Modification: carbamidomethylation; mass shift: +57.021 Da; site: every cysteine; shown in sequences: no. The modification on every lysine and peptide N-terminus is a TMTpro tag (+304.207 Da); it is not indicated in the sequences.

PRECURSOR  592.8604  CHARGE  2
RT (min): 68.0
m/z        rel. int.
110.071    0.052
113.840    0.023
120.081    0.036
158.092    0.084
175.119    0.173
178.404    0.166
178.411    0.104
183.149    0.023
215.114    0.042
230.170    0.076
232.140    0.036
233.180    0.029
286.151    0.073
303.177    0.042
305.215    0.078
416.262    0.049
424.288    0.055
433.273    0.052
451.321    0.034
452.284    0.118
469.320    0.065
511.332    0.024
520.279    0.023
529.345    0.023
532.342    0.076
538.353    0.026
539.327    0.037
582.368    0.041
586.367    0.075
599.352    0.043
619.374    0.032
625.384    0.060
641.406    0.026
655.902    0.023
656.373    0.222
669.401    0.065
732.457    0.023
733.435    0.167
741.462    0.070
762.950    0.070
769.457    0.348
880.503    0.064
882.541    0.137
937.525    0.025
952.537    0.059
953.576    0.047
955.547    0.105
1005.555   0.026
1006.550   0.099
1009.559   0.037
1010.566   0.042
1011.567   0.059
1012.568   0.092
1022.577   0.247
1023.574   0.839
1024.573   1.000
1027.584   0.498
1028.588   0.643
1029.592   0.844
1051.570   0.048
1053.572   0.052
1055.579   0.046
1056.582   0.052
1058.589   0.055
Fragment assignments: 175.119 y1+, 232.140 y2+, 303.177 y3+, 416.262 y4+, 529.345 y5+, 586.367 y6+, 733.435 y7+, 452.284 b1+, 599.352 b2+, 656.373 b3+, 769.457 b4+, 882.541 b5+, 953.576 b6+, 158.092 y1-NH3+, 215.114 y2-NH3+, 286.151 y3-NH3+, 424.288 a1+, 741.462 a4+, 120.081 immonium F, 305.215 tag ion
Likeliest peptide: FFGLLAGR [0.99]
Modifications: only the fixed ones; Precursor mass error: +2.0 ppm; Backbone bonds with an ion: 7 of 7; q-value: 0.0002; From protein: Pre-mRNA-splicing factor CWC22 homolog (CWC22, Q9HCG8); Position in protein: 506-513; Stretches of unproven order: none

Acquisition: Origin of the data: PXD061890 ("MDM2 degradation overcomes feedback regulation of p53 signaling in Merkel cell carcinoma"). The biological source of the sample is Homo sapiens. Protease: trypsin. The fragmentation method was HCD, and the measurements were made on Orbitrap Fusion Lumos.